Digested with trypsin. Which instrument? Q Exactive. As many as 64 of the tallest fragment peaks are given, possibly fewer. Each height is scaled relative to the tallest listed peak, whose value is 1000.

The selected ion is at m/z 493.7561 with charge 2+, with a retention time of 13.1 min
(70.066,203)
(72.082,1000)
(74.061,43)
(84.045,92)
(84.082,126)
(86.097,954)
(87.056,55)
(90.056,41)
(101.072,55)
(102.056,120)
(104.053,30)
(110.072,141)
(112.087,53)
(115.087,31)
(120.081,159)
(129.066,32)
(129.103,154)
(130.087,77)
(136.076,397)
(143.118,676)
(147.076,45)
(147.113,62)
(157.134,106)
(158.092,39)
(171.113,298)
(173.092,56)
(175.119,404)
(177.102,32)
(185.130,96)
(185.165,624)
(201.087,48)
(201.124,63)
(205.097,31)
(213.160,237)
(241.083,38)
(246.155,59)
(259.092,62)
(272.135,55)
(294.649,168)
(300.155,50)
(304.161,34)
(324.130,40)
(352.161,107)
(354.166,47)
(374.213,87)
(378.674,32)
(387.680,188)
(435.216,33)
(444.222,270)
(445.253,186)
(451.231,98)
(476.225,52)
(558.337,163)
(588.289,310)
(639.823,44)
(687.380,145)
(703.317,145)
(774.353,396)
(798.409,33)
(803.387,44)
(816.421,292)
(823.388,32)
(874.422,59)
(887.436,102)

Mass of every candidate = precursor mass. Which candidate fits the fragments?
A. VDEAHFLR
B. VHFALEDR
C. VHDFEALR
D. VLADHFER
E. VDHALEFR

Pick D, VLADHFER.

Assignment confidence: 99%
Assigned peaks:
- V immonium, 72.082
- E-H2O immonium, 84.045
- L/I immonium, 86.097
- E immonium, 102.056
- H immonium, 110.072
- R-NH3 immonium, 112.087
- F immonium, 120.081
- internal-LA-CO, 157.134
- y1-NH3+, 158.092
- y1+, 175.119
- internal-LA, 185.130
- a2+, 185.165
- b2+, 213.160
- y4++, 294.649
- internal-LAD, 300.155
- y2+, 304.161
- internal-ADH, 324.130
- y5++, 352.161
- y6-H2O++, 378.674
- y6++, 387.680
- y7-H2O++, 435.216
- y7++, 444.222
- y3+, 451.231
- y4+, 588.289
- y5+, 703.317
- y6+, 774.353
- y7+, 887.436